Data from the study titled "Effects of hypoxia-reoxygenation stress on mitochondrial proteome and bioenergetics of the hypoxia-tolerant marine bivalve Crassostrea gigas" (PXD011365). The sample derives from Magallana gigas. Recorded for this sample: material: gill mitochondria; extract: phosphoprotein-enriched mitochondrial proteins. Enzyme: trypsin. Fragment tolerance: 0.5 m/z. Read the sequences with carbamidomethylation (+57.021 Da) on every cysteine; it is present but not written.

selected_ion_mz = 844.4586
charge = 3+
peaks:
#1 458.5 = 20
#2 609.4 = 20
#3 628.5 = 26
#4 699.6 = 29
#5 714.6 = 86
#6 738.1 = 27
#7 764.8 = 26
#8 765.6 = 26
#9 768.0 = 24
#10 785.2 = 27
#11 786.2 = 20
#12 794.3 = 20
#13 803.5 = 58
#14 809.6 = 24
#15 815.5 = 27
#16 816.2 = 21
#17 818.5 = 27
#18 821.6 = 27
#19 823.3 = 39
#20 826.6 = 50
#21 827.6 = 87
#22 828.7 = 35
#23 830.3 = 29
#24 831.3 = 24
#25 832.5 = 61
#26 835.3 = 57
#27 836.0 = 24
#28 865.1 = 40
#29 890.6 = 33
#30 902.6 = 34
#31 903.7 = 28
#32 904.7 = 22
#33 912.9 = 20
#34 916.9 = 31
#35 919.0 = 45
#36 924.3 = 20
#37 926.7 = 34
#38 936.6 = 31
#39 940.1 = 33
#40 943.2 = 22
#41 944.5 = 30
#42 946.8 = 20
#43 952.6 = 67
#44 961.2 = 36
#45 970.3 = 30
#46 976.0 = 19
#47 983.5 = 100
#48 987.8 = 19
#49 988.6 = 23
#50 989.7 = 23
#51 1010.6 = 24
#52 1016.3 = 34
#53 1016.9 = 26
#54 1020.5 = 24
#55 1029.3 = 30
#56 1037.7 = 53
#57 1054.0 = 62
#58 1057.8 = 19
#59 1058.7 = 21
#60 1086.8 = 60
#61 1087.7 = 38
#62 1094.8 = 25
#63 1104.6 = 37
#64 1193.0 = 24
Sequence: VTGPEVGYVTTPICMVQAAVVVLK (0.99)
Modifications: only the fixed ones | Theoretical neutral mass: 2530.3539 Da | Error: +0.0 ppm | Share of listed intensity explained: 37%
Labelled peaks: y4 at 458.5, y11++ at 609.4, y6 at 628.5, y7 at 699.6, y13++ at 714.6, b14++ at 738.1, y14++ at 764.8, b8 or b15++ at 803.5, y8-H2O at 809.6, y15++ at 815.5, y8 at 827.6, y8 13C at 828.7, y16++ at 865.1, b9 at 902.6, b17++ at 916.9, y9 at 926.7, y17++ at 946.8, b18++ at 952.6, b20++ at 1037.7, y10 at 1057.8, b11 at 1104.6